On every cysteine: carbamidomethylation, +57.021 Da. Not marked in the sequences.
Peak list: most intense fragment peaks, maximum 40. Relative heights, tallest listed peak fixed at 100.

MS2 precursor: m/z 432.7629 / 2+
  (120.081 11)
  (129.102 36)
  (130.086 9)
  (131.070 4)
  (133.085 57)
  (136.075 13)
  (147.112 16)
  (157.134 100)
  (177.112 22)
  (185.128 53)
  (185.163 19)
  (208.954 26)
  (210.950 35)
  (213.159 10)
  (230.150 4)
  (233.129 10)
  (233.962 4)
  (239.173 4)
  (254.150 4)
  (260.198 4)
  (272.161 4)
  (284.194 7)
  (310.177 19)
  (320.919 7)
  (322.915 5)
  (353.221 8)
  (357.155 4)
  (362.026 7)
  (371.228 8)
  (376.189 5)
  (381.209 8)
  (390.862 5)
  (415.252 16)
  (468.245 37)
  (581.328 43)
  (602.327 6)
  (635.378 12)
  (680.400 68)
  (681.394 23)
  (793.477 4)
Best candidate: ALVISAYK
Conf.: confident, 99%
Alternatives: none
Molecular formula: C41H69N9O11
Monoisotopic mass: 863.5117 Da
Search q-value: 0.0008
Protein match: Putative phage-related protein YobO (yobO, O34433)
Protein positions: 383-390
Species: Bacillus subtilis
Order not shown by the fragments: none
What each peak is: y1 147.112; y2 310.177; y3 381.209; y4 468.245; y5 581.328; y6 680.400; y7 793.477; b2 185.128; b3 284.194; y1-H2O 129.102; y1-NH3 130.086; a2 157.134; int. LV-CO 185.163; int. LV 213.159; int. ISA-H2O 254.150; int. ISA 272.161; int. VISA 371.228; imm(Y) 136.075

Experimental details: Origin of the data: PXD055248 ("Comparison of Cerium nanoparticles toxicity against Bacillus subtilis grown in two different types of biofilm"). Sample organism: Bacillus subtilis. Proteins were cut into peptides with trypsin. What were the spectra measured on? Q Exactive.